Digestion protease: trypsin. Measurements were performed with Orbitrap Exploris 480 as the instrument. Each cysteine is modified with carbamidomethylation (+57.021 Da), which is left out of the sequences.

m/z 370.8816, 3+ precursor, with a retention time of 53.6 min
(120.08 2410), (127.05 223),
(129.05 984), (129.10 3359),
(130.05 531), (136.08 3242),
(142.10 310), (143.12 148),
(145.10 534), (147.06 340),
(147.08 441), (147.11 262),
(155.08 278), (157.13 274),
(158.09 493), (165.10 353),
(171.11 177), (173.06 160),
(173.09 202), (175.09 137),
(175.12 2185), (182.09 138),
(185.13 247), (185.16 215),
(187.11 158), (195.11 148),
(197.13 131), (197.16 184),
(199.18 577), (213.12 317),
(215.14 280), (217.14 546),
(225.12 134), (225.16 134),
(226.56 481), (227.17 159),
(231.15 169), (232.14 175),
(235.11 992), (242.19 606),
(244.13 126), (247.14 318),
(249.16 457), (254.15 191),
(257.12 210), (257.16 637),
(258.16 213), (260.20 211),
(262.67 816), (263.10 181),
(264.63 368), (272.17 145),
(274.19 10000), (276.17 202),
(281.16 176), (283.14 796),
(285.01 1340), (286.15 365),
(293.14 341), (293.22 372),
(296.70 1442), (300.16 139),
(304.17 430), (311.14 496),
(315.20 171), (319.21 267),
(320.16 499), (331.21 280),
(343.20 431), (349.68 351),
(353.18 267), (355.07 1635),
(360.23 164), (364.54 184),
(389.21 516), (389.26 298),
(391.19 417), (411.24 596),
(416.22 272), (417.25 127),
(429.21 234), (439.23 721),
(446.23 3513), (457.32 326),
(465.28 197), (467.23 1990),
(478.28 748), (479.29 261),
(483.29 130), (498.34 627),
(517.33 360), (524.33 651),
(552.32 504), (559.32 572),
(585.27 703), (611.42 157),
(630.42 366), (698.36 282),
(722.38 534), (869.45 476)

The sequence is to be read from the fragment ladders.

Precursor m/z 370.8816 at 3+ works out to 1109.623 Da neutral mass.

y series, C-terminal end first, starting from the mass of water plus a proton (19.018):
y1 175.12: +156.10 = R
y2 274.19: +99.07 = V
y3 389.21: +115.02 = D
y4 446.23: +57.02 = G
y5 559.32: +113.09 = L/I
y6 722.38: +163.06 = Y
y7 869.45: +147.07 = F
Gap between the last y ion and the whole peptide (MH+): 241.18 = possibly K + L/I (order not shown)

Beginning at a proton (1.007), read the b ions from the N-terminus:
b2 242.19: +241.18 = possibly K + L/I (order not shown)
b3 389.26: +147.07 = F
b4 552.32: +163.06 = Y

So far the sequence reads [241.18]FYLGDVR, with masses in place of the unread parts. Any L could be I.

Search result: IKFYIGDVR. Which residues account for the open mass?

Gap 241.18 -> IK (241.179)
Peptide mass: 1109.623 Da (calculated).

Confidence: very high, 99%
Peak labels: 120.08 Imm-F, 136.08 Imm-Y, 143.12 IG-CO internal, 158.09 y1-NH3, 171.11 IG internal, 173.06 GD internal, 175.12 y1, 195.11 y3^2, 225.16 b2-NH3, 242.19 b2, 257.16 y2-NH3, 274.19 y2, 283.14 FY-CO internal, 311.14 FY internal, 389.21 y3, 389.26 b3, 429.21 y4-NH3, 439.23 KFY internal, 446.23 y4, 524.33 a4, 552.32 b4, 559.32 y5, 722.38 y6, 869.45 y7